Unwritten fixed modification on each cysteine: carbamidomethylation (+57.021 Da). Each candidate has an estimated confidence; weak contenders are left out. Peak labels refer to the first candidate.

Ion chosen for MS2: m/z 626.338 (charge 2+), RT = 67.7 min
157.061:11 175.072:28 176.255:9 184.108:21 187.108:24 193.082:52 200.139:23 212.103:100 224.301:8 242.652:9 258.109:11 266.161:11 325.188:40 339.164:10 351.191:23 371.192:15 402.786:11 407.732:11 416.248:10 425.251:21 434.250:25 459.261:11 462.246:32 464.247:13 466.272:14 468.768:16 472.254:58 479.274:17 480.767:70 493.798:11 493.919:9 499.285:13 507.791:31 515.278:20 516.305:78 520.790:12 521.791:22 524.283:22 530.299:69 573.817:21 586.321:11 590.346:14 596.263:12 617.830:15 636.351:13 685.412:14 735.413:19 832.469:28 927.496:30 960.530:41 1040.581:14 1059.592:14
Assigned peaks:
175.07	y2-H2O
184.11	a2
187.11	internal VS
193.08	y2
212.10	b2
258.11	internal EQ
266.16	internal HK
325.19	b3
371.19	internal LEQ
407.73	b7-H2O(2+)
434.25	a4
462.25	b4
464.25	y8(2+)
472.25	b8-NH3(2+)
480.77	b8(2+)
499.29	internal KLEQ
520.79	y9(2+)
521.79	b9-NH3(2+)
530.30	b9(2+)
573.82	b10(2+)
590.35	b5
617.83	precursor-NH3(2+)
685.41	b6-H2O
832.47	b7
927.50	y8
960.53	b8
1040.58	y9
1059.59	b9
Proposed peptides:
#1 PNLHKLEQVSS [99%]
Mods: none; Elemental formula: C54H90N16O18; Share of listed intensity explained: 66%; Backbone bonds with an ion: 8 of 10; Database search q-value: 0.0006; Cleavage: one end was not made by the enzyme; Order taken from the database: P1-N2, L6-E7

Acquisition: Digest: Asp-N. Which instrument and fragmentation? Orbitrap Exploris 480 and HCD.